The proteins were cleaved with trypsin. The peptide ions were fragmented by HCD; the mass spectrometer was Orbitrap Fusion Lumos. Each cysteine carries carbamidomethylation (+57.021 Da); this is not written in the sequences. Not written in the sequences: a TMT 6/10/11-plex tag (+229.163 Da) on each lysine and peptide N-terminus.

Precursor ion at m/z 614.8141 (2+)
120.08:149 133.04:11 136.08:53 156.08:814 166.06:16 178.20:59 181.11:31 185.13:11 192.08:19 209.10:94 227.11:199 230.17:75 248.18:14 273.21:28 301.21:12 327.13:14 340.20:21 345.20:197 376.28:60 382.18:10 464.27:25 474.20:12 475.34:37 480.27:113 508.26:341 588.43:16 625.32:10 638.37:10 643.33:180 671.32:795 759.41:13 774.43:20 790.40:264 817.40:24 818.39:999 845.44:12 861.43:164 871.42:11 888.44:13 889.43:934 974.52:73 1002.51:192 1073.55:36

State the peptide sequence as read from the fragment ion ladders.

The precursor's neutral mass is 1227.614 Da, given m/z 614.8141 and charge 2+.

Reading from the C-terminal end, the y series starts at water plus a proton (19.018):
y1 156.08: +137.06 = H
y2 227.11: +71.03 = A
y3 340.20: +113.09 = L/I
From the last y ion to the intact peptide (MH+): 888.42 = an unresolved gap

The b series goes from the N-terminus, and its starting value is a proton (1.007):
b1 345.20: +344.19 = D with the terminal +229.16
b2 508.26: +163.06 = Y
b3 671.32: +163.06 = Y
b4 818.39: +147.07 = F
b5 889.43: +71.04 = A
b6 1002.51: +113.08 = L/I
b7 1073.55: +71.04 = A
How far from the last b ion to MH+ minus water? 137.06 = H

The sequence assigned to this spectrum is DYYFALAH, and its computed mass is 1227.613 Da. The ladders do not distinguish L from I.

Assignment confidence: almost certain
Interpreted peaks:
| m/z | ion |
|---|---|
| 120.08 | F immonium |
| 136.08 | Y immonium |
| 156.08 | y1 |
| 185.13 | internal AL |
| 209.10 | y2-H2O |
| 227.11 | y2 |
| 230.17 | tag ion |
| 327.13 | internal YY |
| 340.20 | y3 |
| 345.20 | b1 |
| 382.18 | internal YFA |
| 474.20 | internal YYF |
| 480.27 | a2 |
| 508.26 | b2 |
| 643.33 | a3 |
| 671.32 | b3 |
| 790.40 | a4 |
| 818.39 | b4 |
| 861.43 | a5 |
| 871.42 | b5-H2O |
| 889.43 | b5 |
| 974.52 | a6 |
| 1002.51 | b6 |
| 1073.55 | b7 |